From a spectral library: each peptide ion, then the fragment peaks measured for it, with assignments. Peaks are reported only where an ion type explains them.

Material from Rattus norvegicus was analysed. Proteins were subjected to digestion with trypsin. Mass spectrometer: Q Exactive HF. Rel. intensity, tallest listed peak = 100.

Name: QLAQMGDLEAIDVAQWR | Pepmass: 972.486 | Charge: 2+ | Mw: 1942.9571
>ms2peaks
> 158.093 <3> [y1-17]
> 159.092 <8> [immonium W]
> 175.119 <18> [y1]
> 185.129 <2> [LA internal]
> 200.103 <26> [AQ internal]
> 214.155 <36> [a2]
> 224.139 <11> [b2-18]
> 225.123 <7> [b2-17]
> 242.150 <25> [b2]
> 243.134 <2> [LE internal]
> 260.106 <4> [QM internal]
> 295.176 <9> [b3-18]
> 296.161 <17> [b3-17]
> 304.096 <4> [MGD internal]
> 313.187 <36> [b3]
> 344.172 <5> [y2-17]
> 361.199 <9> [y2]
> 423.235 <12> [b4-18]
> 424.219 <21> [b4-17]
> 432.155 <5> [QMGD internal]
> 441.246 <6> [b4]
> 472.231 <3> [y3-17]
> 489.257 <8> [y3]
> 543.268 <2> [y4-17]
> 554.275 <3> [b5-18]
> 555.260 <8> [b5-17]
> 560.294 <19> [y4]
> 659.363 <64> [y5]
> 726.325 <7> [b7-18]
> 727.309 <4> [b7-17]
> 757.363 <4> [y6-17]
> 774.390 <40> [y6]
> 839.407 <2> [b8-18]
> 887.473 <26> [y7]
> 958.511 <59> [y8]
> 968.443 <3> [b9-18]
> 1069.542 <6> [y9-18]
> 1087.554 <47> [y9]
> 1200.638 <56> [y10]
> 1267.597 <3> [b12-18]
> 1315.665 <23> [y11]
> 1354.676 <3> [y12-18]
> 1372.686 <100> [y12]
> 1485.712 <3> [y13-18]
> 1503.727 <64> [y13]
> 1613.771 <8> [y14-18]
> 1614.760 <14> [y14-17]
> 1631.785 <17> [y14]
> 1702.823 <29> [y15]
Certainty: 99%

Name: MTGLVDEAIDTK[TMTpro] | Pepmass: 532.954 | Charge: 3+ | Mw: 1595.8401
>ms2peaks
> 143.118 <7> [GL-28 internal]
> 157.134 <7> [AI-28 internal]
> 159.076 <2> [TG internal]
> 171.113 <5> [GL internal]
> 185.129 <3> [AI internal]
> 187.108 <2> [VD-28 internal]
> 189.087 <11> [DT-28 internal]
> 199.071 <2> [DT-18 internal]
> 201.087 <4> [EA internal]
> 201.123 <4> [ID-28 internal]
> 205.100 <15> [a2]
> 215.085 <5> [b2-18]
> 215.103 <8> [VD internal]
> 217.082 <8> [DT internal]
> 229.118 <9> [ID internal]
> 233.095 <12> [b2]
> 245.077 <17> [DE internal]
> 270.181 <4> [GLV internal]
> 272.106 <14> [b3-18]
> 272.160 <15> [TGL internal]
> 290.117 <12> [b3]
> 300.156 <3> [AID internal]
> 305.215 <17> [tag ion]
> 316.114 <19> [DEA internal]
> 328.187 <2> [LVD internal]
> 344.145 <7> [VDE internal]
> 371.229 <8> [TGLV internal]
> 375.206 <16> [a4]
> 385.209 <4> [GLVD internal]
> 403.201 <12> [b4]
> 415.183 <8> [VDEA internal]
> 451.320 <100> [y1]
> 474.275 <4> [a5]
> 484.260 <3> [b5-18]
> 502.269 <6> [b5]
> 552.368 <69> [y2]
> 599.286 <4> [b6-18]
> 617.296 <10> [b6]
> 649.384 <58> [y3-18]
> 667.395 <94> [y3]
> 728.329 <5> [b7-18]
> 746.340 <12> [b7]
> 762.469 <14> [y4-18]
> 780.480 <12> [y4]
> 799.364 <7> [b8-18]
> 817.375 <6> [b8]
> 833.505 <7> [y5-18]
> 851.515 <2> [y5]
> 1077.574 <3> [y7-18]
Certainty: 99%